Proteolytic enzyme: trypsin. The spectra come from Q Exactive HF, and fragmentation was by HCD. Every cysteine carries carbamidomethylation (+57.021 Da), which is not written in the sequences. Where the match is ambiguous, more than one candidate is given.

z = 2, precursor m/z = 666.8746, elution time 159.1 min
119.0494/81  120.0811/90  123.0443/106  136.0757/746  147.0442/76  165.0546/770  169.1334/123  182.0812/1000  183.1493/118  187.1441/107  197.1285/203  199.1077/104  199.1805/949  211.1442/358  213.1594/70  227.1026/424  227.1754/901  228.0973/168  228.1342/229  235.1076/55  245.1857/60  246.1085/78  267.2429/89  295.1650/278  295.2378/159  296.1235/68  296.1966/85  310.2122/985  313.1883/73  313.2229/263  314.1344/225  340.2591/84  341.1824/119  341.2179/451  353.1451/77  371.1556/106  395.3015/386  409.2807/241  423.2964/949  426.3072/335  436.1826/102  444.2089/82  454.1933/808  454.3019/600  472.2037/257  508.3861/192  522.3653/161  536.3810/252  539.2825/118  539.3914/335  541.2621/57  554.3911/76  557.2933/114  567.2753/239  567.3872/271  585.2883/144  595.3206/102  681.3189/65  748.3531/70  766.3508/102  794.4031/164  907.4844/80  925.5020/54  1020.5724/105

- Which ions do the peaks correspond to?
  182.0812 y1
199.1805 a2
227.1754 b2
136.0757 immonium Y
454.3019 b5
341.2179 internal LLGG
539.3914 a6
426.3072 a5
295.1650 y2
567.3872 b6
472.2037 internal PESGT
228.1342 internal LGG
314.1344 internal PES
228.0973 internal SGT-H2O
585.2883 internal PESGTI
371.1556 internal PESG
1020.5724 b11-H2O
340.2591 b3
246.1085 internal SGT
748.3531 y7-H2O
296.1235 internal PES-H2O

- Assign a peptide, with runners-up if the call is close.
  LLLGGLPESGTIY
Conf.: 99%

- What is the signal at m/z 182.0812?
  That's y1 at m/z 182.0812, in other words the last residue (Y), charge 1+.